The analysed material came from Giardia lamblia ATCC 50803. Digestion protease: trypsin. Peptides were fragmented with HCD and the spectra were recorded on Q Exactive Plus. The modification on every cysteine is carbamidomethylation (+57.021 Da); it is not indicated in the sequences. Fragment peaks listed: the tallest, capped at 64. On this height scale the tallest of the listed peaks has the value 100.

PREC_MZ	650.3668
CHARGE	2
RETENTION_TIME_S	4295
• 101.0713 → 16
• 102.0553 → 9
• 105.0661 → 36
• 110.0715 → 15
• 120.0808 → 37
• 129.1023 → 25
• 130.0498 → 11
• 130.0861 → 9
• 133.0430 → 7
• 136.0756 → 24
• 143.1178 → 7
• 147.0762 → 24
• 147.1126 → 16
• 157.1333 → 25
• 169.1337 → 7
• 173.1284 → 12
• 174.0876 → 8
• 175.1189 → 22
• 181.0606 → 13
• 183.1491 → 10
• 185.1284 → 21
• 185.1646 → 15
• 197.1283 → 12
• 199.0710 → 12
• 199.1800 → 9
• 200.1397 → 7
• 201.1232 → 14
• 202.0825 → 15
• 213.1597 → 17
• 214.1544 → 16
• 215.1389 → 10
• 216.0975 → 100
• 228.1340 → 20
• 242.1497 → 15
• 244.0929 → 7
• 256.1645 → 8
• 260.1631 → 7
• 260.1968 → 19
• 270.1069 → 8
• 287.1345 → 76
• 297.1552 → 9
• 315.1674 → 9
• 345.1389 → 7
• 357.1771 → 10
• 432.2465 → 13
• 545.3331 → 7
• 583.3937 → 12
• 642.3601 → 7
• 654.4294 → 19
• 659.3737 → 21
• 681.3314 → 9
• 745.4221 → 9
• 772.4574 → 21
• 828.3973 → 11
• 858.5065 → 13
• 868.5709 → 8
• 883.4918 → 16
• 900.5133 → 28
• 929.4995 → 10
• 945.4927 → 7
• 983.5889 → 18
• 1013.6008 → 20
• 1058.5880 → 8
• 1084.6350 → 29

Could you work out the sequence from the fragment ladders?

Precursor record: m/z 650.3668 | charge 2+ | neutral mass 1298.719 Da.

y fragments, read from the C-terminus, starting with one water and one proton (19.018):
y1 147.1126: +128.0948 = K
y2 260.1968: +113.0842 = L/I
y4 432.2465: +172.0497 = a gap consistent with D + G
y5 545.3331: +113.0866 = L/I
y6 659.3737: +114.0406 = N
y7 772.4574: +113.0837 = L/I
y8 900.5133: +128.0559 = Q
y9 1013.6008: +113.0875 = L/I
y10 1084.6350: +71.0342 = A
Difference between MH+ and the last y ion: 215.09 = a gap consistent with N + T, or Q + S

b series (read from the N-terminus; start 1.007, a proton):
b2 216.0975: +215.0902 = a gap consistent with N + T, or Q + S
b3 287.1345: +71.0370 = A

Together the steps give [215.0902]ALQLNL[172.0497]LK, with each open stretch written as its mass. Each L may be isoleucine.

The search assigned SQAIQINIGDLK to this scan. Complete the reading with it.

215.0902: SQ, 215.091 by calculation
172.0497: GD, 172.048 by calculation
The whole peptide comes to 1298.719 Da, against 1298.719 measured.

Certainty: high, 99%
Fragment annotation: {"imm Q": 101.0713, "y1-H2O": 129.1023, "y1-NH3": 130.0861, "y1": 147.1126, "b2-NH3": 199.0710, "b2": 216.0975, "y2": 260.1968, "b3-NH3": 270.1069, "b3": 287.1345, "y4": 432.2465, "y5": 545.3331, "y6": 659.3737, "y7": 772.4574, "y8-NH3": 883.4918, "y8": 900.5133, "y9": 1013.6008, "y10": 1084.6350}